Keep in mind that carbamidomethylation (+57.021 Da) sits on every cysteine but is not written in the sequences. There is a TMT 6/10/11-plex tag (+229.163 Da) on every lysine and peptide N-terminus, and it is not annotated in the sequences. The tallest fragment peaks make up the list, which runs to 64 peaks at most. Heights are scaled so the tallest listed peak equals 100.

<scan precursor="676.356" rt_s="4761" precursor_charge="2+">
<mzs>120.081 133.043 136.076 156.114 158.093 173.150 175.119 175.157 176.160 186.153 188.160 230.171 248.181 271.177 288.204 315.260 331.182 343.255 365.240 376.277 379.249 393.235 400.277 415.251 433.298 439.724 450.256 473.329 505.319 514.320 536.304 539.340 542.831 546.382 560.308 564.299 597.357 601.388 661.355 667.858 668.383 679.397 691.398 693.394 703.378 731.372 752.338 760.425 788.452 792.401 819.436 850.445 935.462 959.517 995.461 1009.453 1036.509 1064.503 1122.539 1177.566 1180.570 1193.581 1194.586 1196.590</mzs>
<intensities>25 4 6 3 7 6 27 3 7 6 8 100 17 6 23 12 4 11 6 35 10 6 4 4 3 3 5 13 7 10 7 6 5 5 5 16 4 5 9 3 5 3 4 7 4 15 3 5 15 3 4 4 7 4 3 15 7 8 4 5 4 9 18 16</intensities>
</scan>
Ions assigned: 175.12 (y1) | 288.20 (y2) | 792.40 (y7) | 1009.45 (y9) | 343.26 (b1) | 400.28 (b2) | 560.31 (b3) | 731.37 (b5) | 935.46 (b7) | 1064.50 (b8) | 158.09 (y1-NH3) | 271.18 (y2-NH3) | 315.26 (a1) | 703.38 (a5) | 1036.51 (a8) | 120.08 (Imm-F) | 133.04 (Imm-C(cam)) | 230.17 (intact tag)
Match: IGCGNFGELR (prob. 0.99)
Modified residues: only the fixed ones
Formula: C55[13C]4H95N16[15N]O17S
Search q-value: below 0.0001
Order taken from the database: G4-N5, F6-G7
Probable second peptide in the scan: YGNPWEK [z=2] - 376.28 (y1) | 450.26 (b2) | 505.32 (y2) | 564.30 (b3) | 661.36 (b4) | 691.40 (y3) | 788.45 (y4) | 959.52 (y6)

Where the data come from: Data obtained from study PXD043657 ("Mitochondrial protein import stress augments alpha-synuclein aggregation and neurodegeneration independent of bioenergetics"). This sample is of Mus musculus origin. Recorded for this sample: material: spinal cord, Triton X-100 insoluble fraction; extract: 0.5% Triton X-100 insoluble fraction. Proteolytic enzyme: trypsin. The mass spectrometer was Orbitrap Fusion Lumos.